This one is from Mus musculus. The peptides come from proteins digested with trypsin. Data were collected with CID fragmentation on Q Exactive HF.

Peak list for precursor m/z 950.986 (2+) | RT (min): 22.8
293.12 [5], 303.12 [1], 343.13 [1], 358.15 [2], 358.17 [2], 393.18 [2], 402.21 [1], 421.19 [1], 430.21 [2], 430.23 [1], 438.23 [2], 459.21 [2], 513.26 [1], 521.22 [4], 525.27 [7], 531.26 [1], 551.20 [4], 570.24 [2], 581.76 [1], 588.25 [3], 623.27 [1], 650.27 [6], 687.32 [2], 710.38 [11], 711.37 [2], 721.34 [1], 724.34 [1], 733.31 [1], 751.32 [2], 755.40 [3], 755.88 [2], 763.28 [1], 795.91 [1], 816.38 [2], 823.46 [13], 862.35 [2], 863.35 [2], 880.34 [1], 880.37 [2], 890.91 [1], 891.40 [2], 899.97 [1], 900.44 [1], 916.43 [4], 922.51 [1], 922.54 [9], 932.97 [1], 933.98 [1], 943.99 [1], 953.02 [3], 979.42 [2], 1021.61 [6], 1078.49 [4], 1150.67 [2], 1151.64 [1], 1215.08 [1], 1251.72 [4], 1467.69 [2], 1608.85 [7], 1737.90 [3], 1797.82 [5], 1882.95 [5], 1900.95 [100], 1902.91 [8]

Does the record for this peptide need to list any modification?
The answer is yes: carbamidomethylation on K11.

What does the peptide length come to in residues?
The peptide has 15 residues.

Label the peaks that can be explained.
293.12 b2, 438.23 y3, 459.21 internal-VEET, 521.22 b4, 525.27 y4, 650.27 b5, 710.38 y5, 733.31 b6-H2O, 751.32 b6, 755.40 y12++, 795.91 y13-H2O++, 823.46 y6, 862.35 b7-H2O, 863.35 b7-H2O isotope, 880.37 b7, 922.54 y7, 979.42 b8, 1021.61 y8, 1078.49 b9, 1150.67 y9, 1251.72 y10, 1608.85 y13, 1737.90 y14, 1900.95 parent

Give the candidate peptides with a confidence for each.
YEVEETEVVIK(cam)SYQK
Assignment confidence: fairly high

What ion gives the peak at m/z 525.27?
m/z 525.27: y4, the last 4 residues (SYQK), charge 1+.

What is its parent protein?
Caldesmon 1 (Cald1, E9QA15), residues 160 to 174.

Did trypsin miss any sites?
None were missed.

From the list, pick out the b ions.
b2, b4, b5, b6, b7, b8 and b9.